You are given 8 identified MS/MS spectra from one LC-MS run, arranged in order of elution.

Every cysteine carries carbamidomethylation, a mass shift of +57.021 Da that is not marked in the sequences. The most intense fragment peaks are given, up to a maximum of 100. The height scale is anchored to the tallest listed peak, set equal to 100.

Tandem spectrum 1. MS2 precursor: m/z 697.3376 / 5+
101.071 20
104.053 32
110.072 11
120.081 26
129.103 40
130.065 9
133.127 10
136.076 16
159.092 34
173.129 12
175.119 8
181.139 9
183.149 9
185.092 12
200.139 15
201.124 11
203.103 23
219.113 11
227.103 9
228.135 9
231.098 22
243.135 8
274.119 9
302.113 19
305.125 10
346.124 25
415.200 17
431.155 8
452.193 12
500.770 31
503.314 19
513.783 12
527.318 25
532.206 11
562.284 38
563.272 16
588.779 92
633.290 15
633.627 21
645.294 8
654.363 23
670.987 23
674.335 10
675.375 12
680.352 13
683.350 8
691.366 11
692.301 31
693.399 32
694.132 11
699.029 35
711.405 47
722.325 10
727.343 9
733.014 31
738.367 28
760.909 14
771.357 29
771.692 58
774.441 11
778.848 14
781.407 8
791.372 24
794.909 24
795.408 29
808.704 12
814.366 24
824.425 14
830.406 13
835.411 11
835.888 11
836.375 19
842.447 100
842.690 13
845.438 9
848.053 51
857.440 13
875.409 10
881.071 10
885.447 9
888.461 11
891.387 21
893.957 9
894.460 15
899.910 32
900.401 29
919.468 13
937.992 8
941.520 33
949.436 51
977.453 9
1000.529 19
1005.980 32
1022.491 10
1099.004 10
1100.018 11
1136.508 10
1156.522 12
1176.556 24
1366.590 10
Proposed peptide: KPLSTPSMVTEDWLVQNHQDPCKVEEVCR (confidence 0.99)
PTMs: only the fixed ones
Precursor error: +2.5 ppm
Protein: Nuclear receptor coactivator 4 (NCOA4, Q13772)
Ions assigned: 175.119 (y1) | 563.272 (y4) | 692.301 (y5) | 791.372 (y6) | 919.468 (y7) | 1176.556 (y9) | 588.779 (y9++) | 778.848 (y12++) | 835.888 (y13++) | 899.910 (y14++) | 949.436 (y15++) | 633.290 (y15+++) | 1005.980 (y16++) | 670.987 (y16+++) | 1099.004 (y17++) | 733.014 (y17+++) | 1156.522 (y18++) | 771.357 (y18+++) | 814.366 (y19+++) | 848.053 (y20+++) | 881.071 (y21+++) | 527.318 (b5) | 711.405 (b7) | 842.447 (b8) | 941.520 (b9) | 891.387 (y14-NH3++) | 693.399 (b7-H2O) | 824.425 (b8-H2O) | 173.129 (int. LS-CO) | 185.092 (int. PS) | 200.139 (int. VQ-CO) | 201.124 (int. LS) | 203.103 (int. TE-CO) | 228.135 (int. VQ) | 231.098 (int. TE) | 274.119 (int. DW-CO) | 302.113 (int. DW) | 346.124 (int. TED) | 415.200 (int. DWL) | 431.155 (int. EDW) | 532.206 (int. TEDW) | 645.294 (int. PSMVTE) | 101.071 (immonium Q) | 104.053 (immonium M) | 110.072 (immonium H) | 159.092 (immonium W) | 633.627 (y15+++ iso1) | 771.692 (y18+++ iso1)

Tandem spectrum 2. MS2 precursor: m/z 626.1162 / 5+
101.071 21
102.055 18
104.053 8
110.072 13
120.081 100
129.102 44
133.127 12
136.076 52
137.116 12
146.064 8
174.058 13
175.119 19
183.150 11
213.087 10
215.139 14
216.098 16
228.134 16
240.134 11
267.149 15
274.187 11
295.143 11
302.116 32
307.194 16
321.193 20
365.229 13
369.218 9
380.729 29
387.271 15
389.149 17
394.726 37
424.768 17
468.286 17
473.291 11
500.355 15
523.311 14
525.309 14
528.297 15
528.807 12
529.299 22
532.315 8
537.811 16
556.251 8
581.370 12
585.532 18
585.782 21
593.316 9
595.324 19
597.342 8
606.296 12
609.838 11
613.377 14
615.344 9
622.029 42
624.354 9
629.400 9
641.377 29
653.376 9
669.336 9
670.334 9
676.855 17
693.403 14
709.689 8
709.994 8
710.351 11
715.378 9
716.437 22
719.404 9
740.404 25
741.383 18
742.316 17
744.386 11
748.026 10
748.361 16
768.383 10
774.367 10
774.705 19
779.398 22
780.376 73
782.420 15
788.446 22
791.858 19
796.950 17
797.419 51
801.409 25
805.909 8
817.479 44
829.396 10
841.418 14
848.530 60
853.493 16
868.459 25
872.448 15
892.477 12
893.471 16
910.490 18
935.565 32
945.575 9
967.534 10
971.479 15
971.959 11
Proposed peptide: KVHYLFPDGKEMAEEYDEKTSELLVR (confidence 0.99)
PTMs: none
Precursor error: +2.1 ppm
Protein: Protein DPCD (DPCD, Q9BVM2)
Ions assigned: 175.119 (y1) | 274.187 (y2) | 387.271 (y3) | 500.355 (y4) | 629.400 (y5) | 716.437 (y6) | 817.479 (y7) | 945.575 (y8) | 473.291 (y8++) | 537.811 (y9++) | 595.324 (y10++) | 676.855 (y11++) | 741.383 (y12++) | 805.909 (y13++) | 841.418 (y14++) | 709.689 (y18+++) | 748.026 (y19+++) | 780.376 (y20+++) | 829.396 (y21+++) | 365.229 (b3) | 528.297 (b4) | 641.377 (b5) | 321.193 (b5++) | 788.446 (b6) | 394.726 (b6++) | 528.807 (y9-H2O++) | 529.299 (y9-NH3++) | 624.354 (b5-NH3) | 213.087 (int. PD) | 102.055 (immonium E) | 104.053 (immonium M) | 110.072 (immonium H) | 120.081 (immonium F) | 136.076 (immonium Y) | 748.361 (y19+++ iso1)

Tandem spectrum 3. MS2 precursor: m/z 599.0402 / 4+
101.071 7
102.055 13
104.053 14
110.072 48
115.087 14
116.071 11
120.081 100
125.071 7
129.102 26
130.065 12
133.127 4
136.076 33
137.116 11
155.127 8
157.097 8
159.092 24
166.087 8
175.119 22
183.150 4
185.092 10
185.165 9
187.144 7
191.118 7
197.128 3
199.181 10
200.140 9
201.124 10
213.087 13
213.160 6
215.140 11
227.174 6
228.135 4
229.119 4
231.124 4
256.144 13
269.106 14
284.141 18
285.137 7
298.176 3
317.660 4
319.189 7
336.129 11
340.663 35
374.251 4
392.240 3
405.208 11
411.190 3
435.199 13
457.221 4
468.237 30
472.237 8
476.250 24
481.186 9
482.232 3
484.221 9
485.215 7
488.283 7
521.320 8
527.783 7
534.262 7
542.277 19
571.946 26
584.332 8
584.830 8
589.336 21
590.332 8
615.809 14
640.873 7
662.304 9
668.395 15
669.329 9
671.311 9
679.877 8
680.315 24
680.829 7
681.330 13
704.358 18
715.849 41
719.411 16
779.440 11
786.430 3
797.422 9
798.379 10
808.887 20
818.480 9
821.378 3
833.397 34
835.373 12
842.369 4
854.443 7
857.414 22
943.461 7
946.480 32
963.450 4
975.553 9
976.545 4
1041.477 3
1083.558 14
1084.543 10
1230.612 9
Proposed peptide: AKHMPDPWAEFHLEDIATER (confidence 0.99)
PTMs: none
Precursor error: +2.0 ppm
Protein: Eukaryotic elongation factor 2 kinase (EEF2K, O00418)
Ions assigned: 175.119 (y1) | 405.208 (y3) | 476.250 (y4) | 589.336 (y5) | 704.358 (y6) | 833.397 (y7) | 946.480 (y8) | 542.277 (y9++) | 1230.612 (y10) | 615.809 (y10++) | 715.849 (y12++) | 808.887 (y13++) | 857.414 (y14++) | 571.946 (y14+++) | 200.140 (b2) | 468.237 (b4) | 680.315 (b6) | 340.663 (b6++) | 963.450 (b8) | 482.232 (b8++) | 319.189 (b3-H2O) | 662.304 (b6-H2O) | 798.379 (prec+++) | 185.092 (int. PD-CO) | 201.124 (int. DI-CO) | 213.087 (int. PD) | 229.119 (int. DI) | 256.144 (int. PW-CO) | 269.106 (int. HM) | 284.141 (int. PW) | 285.137 (int. FH) | 481.186 (int. HMPD) | 484.221 (int. PWAE) | 485.215 (int. AEFH) | 102.055 (immonium E) | 104.053 (immonium M) | 110.072 (immonium H) | 120.081 (immonium F) | 159.092 (immonium W)

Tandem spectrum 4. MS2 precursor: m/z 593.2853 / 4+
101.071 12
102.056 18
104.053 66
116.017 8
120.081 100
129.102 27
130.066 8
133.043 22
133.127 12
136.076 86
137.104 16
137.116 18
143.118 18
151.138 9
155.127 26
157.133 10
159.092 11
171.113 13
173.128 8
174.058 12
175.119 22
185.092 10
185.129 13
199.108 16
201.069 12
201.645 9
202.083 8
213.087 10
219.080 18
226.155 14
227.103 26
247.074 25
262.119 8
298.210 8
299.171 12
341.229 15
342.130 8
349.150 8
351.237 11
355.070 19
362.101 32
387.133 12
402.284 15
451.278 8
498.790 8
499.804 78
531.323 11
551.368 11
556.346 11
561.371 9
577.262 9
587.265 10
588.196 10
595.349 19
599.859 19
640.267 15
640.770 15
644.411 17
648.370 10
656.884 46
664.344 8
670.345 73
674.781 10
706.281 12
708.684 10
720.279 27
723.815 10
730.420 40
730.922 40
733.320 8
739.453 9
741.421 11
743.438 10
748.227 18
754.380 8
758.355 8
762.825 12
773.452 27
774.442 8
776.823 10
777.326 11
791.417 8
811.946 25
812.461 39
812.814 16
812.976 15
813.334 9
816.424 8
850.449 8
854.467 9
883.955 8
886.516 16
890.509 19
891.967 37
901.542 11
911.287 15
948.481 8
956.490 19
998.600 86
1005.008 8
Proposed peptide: MDDPECYFNSLPKELEVKR (confidence 0.99)
PTMs: only the fixed ones
Precursor error: +3.8 ppm
Protein: Kynurenine--oxoglutarate transaminase 3 (KYAT3, Q6YP21)
Ions assigned: 175.119 (y1) | 402.284 (y3) | 201.645 (y3++) | 531.323 (y4) | 644.411 (y5) | 773.452 (y6) | 901.542 (y7) | 451.278 (y7++) | 998.600 (y8) | 499.804 (y8++) | 556.346 (y9++) | 599.859 (y10++) | 656.884 (y11++) | 730.420 (y12++) | 811.946 (y13++) | 891.967 (y14++) | 956.490 (y15++) | 1005.008 (y16++) | 670.345 (y16+++) | 708.684 (y17+++) | 247.074 (b2) | 362.101 (b3) | 588.196 (b5) | 748.227 (b6) | 911.287 (b7) | 648.370 (y11-NH3++) | 219.080 (a2) | 185.092 (int. DP-CO) | 199.108 (int. PE-CO) | 202.083 (int. NS) | 213.087 (int. DP) | 226.155 (int. PK) | 227.103 (int. PE) | 262.119 (int. FN) | 342.130 (int. DPE) | 349.150 (int. FNS) | 387.133 (int. PEC) | 102.056 (immonium E) | 104.053 (immonium M) | 120.081 (immonium F) | 133.043 (immonium C(cam)) | 136.076 (immonium Y) | 730.922 (y12++ iso1)

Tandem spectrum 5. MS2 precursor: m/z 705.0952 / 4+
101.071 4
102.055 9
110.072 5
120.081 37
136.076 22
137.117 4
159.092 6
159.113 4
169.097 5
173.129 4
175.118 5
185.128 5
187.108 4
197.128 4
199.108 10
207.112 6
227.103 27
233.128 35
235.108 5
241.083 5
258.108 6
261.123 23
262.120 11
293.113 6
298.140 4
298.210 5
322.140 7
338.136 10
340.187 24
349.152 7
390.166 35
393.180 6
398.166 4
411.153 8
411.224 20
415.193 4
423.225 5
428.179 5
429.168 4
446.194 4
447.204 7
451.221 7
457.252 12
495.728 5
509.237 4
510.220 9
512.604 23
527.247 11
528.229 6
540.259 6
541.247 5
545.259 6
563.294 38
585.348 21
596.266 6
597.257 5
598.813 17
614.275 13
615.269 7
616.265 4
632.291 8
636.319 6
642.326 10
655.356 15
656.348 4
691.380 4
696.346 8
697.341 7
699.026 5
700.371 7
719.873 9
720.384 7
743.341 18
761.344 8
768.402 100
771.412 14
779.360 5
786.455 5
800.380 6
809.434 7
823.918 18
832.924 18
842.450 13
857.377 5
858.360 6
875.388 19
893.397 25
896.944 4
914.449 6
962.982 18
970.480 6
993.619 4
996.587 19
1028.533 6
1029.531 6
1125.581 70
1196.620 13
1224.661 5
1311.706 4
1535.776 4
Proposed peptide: QESTVSFNPYEPELAPWAADKGPQR (confidence 0.99)
PTMs: none
Precursor error: +3.9 ppm
Protein: Tyrosine-protein kinase SYK (SYK, P43405)
Ions assigned: 175.118 (y1) | 457.252 (y4) | 585.348 (y5) | 700.371 (y6) | 771.412 (y7) | 842.450 (y8) | 1028.533 (y9) | 1125.581 (y10) | 563.294 (y10++) | 1196.620 (y11) | 598.813 (y11++) | 655.356 (y12++) | 719.873 (y13++) | 768.402 (y14++) | 512.604 (y14+++) | 832.924 (y15++) | 914.449 (y16++) | 962.982 (y17++) | 642.326 (y17+++) | 258.108 (b2) | 446.194 (b4) | 545.259 (b5) | 632.291 (b6) | 779.360 (b7) | 893.397 (b8) | 823.918 (y15-H2O++) | 241.083 (b2-NH3) | 428.179 (b4-H2O) | 429.168 (b4-NH3) | 527.247 (b5-H2O) | 528.229 (b5-NH3) | 614.275 (b6-H2O) | 615.269 (b6-NH3) | 761.344 (b7-H2O) | 875.388 (b8-H2O) | 101.071 (a1) | 159.113 (int. VS-CO) | 169.097 (int. AP) | 185.128 (int. LA) | 187.108 (int. VS) | 199.108 (int. EP-CO) | 207.112 (int. SF-CO) | 227.103 (int. EP) | 233.128 (int. PY-CO) | 235.108 (int. SF) | 261.123 (int. PY) | 262.120 (int. FN) | 293.113 (int. YE) | 340.187 (int. PEL) | 349.152 (int. SFN) | 390.166 (int. PYE) | 411.224 (int. PELA) | 616.265 (int. PYEPE) | 102.055 (immonium E) | 120.081 (immonium F) | 136.076 (immonium Y) | 159.092 (immonium W) | 1029.531 (y9 iso1)

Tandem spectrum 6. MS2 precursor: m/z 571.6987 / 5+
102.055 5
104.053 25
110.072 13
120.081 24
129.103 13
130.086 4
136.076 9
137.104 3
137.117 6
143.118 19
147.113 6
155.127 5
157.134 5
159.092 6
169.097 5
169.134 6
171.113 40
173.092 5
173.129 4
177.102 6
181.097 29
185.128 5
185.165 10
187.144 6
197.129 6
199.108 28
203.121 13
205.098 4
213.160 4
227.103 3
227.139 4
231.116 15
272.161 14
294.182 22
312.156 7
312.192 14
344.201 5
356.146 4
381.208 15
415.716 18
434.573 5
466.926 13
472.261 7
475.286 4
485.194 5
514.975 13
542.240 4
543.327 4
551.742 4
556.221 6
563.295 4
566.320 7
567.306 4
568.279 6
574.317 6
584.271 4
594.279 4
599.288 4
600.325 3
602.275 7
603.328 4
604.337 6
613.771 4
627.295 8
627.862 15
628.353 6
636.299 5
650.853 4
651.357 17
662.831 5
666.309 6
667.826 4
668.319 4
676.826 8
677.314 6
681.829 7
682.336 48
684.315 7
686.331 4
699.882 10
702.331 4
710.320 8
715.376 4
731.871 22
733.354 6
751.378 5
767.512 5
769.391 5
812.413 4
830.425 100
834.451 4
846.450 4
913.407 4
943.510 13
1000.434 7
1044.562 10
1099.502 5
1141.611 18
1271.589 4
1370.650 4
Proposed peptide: VATPVDWKDGDSVMVLPTIPEEEAKK (confidence 0.99)
PTMs: none
Precursor error: +3.5 ppm
Protein: Peroxiredoxin-6 (PRDX6, P30041)
Ions assigned: 147.113 (y1) | 475.286 (y4) | 604.337 (y5) | 830.425 (y7) | 415.716 (y7++) | 943.510 (y8) | 472.261 (y8++) | 1044.562 (y9) | 1141.611 (y10) | 381.208 (y10+++) | 171.113 (b2) | 272.161 (b3) | 769.391 (b7) | 1271.589 (b12) | 636.299 (b12++) | 1370.650 (b13) | 129.103 (y1-H2O) | 130.086 (y1-NH3) | 812.413 (y7-H2O) | 751.378 (b7-H2O) | 584.271 (b11-NH3++) | 627.295 (b12-H2O++) | 676.826 (b13-H2O++) | 677.314 (b13-NH3++) | 143.118 (a2) | 294.182 (int. LPT-H2O) | 312.156 (int. PVD) | 312.192 (int. LPT) | 344.201 (int. MVL) | 356.146 (int. PEE) | 556.221 (int. PEEEA) | 102.055 (immonium E) | 104.053 (immonium M) | 159.092 (immonium W)

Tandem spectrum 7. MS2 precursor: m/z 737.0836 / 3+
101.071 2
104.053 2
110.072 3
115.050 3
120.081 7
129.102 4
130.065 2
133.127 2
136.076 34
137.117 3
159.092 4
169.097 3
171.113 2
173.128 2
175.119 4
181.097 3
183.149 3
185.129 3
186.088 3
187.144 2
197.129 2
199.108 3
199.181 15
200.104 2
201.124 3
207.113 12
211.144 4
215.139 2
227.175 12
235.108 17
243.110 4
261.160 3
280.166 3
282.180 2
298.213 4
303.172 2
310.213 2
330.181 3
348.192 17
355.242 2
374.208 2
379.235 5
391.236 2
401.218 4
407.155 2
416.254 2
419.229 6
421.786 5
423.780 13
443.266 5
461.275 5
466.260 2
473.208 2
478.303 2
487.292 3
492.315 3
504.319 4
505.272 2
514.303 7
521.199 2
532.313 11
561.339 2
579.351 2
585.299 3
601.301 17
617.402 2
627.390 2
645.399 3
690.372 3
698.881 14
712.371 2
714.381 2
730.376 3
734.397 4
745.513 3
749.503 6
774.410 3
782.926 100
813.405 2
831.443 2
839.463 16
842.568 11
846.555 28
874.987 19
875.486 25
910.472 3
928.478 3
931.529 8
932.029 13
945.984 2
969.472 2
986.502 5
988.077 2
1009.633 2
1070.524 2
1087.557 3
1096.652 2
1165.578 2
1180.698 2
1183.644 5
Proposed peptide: SFLLALPAPLVTPEASAEARR (confidence 0.99)
PTMs: none
Precursor error: +1.0 ppm
Protein: Phosphatidylinositol 3-kinase regulatory subunit beta (PIK3R2, O00459)
Ions assigned: 175.119 (y1) | 986.502 (y9) | 1087.557 (y10) | 698.881 (y13++) | 734.397 (y14++) | 782.926 (y15++) | 839.463 (y16++) | 874.987 (y17++) | 931.529 (y18++) | 988.077 (y19++) | 235.108 (b2) | 348.192 (b3) | 461.275 (b4) | 532.313 (b5) | 645.399 (b6) | 969.472 (y9-NH3) | 1070.524 (y10-NH3) | 690.372 (y13-NH3++) | 774.410 (y15-NH3++) | 330.181 (b3-H2O) | 443.266 (b4-H2O) | 514.303 (b5-H2O) | 627.390 (b6-H2O) | 207.113 (a2) | 504.319 (a5) | 617.402 (a6) | 169.097 (int. PA) | 171.113 (int. TP-CO) | 173.128 (int. VT-CO) | 181.097 (int. TP-H2O) | 183.149 (int. LP-CO) | 185.129 (int. LA) | 199.108 (int. TP) | 199.181 (int. LL-CO) | 201.124 (int. VT) | 211.144 (int. LP) | 227.175 (int. LL) | 261.160 (int. FL) | 282.180 (int. ALP) | 298.213 (int. LLA) | 310.213 (int. PLV) | 379.235 (int. LPAP) | 478.303 (int. PAPLV) | 579.351 (int. PAPLVT) | 120.081 (immonium F) | 875.486 (y17++ iso1) | 932.029 (y18++ iso1)

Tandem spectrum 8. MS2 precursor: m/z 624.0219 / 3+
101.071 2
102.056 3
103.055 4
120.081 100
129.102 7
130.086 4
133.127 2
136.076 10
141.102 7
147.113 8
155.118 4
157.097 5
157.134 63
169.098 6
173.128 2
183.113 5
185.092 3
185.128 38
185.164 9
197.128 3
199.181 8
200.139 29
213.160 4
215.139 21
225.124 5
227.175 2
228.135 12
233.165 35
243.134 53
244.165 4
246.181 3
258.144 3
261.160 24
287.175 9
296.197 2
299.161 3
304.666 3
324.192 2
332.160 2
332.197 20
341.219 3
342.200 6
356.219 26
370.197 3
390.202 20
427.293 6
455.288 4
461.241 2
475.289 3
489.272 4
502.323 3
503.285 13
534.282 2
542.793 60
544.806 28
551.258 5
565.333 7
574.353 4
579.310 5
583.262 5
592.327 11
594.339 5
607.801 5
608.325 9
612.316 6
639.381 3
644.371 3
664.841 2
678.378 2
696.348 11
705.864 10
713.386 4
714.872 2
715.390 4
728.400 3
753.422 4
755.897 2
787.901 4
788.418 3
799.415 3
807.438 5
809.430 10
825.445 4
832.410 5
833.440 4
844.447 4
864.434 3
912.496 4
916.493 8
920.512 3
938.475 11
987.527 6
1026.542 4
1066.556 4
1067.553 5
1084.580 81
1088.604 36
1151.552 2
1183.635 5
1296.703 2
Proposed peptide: ALFLELVPAYNHLLEK (confidence 0.99)
PTMs: none
Precursor error: +2.1 ppm
Protein: Protein Atg16l2 (ATG16L2, Q8NAA4)
Ions assigned: 147.113 (y1) | 502.323 (y4) | 639.381 (y5) | 753.422 (y6) | 916.493 (y7) | 987.527 (y8) | 1084.580 (y9) | 542.793 (y9++) | 1183.635 (y10) | 592.327 (y10++) | 713.386 (y12++) | 185.128 (b2) | 332.197 (b3) | 129.102 (y1-H2O) | 130.086 (y1-NH3) | 258.144 (y2-H2O) | 1066.556 (y9-H2O) | 1067.553 (y9-NH3) | 534.282 (y9-NH3++) | 157.134 (a2) | 141.102 (int. PA-CO) | 169.098 (int. PA) | 185.164 (int. LV-CO) | 197.128 (int. VP) | 199.181 (int. LL-CO) | 213.160 (int. LV) | 215.139 (int. LE-CO) | 225.124 (int. LE-H2O) | 227.175 (int. LL) | 233.165 (int. LF-CO) | 243.134 (int. LE) | 261.160 (int. LF) | 324.192 (int. ELV-H2O) | 332.160 (int. PAY) | 342.200 (int. ELV) | 356.219 (int. LEL) | 390.202 (int. FLE) | 455.288 (int. LELV) | 503.285 (int. LFLE) | 583.262 (int. PAYNH) | 696.348 (int. PAYNHL) | 102.056 (immonium E) | 120.081 (immonium F) | 136.076 (immonium Y)

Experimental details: Sample species: Homo sapiens. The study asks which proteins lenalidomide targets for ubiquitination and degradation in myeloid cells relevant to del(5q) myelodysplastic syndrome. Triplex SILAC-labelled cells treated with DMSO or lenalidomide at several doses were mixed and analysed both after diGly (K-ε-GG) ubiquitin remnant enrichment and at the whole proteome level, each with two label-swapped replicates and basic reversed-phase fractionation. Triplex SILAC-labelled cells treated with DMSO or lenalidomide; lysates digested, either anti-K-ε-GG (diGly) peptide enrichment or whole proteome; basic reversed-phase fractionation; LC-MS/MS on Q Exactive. Sample conditions: extract: whole proteome; method: triplex SILAC (light/medium/heavy), basic reversed-phase fractionation, Q Exactive; silac mix: light DMSO, medium lenalidomide 1 uM, heavy lenalidomide 10 uM; fraction: 07. Digest: trypsin. Ion dissociation was performed by HCD.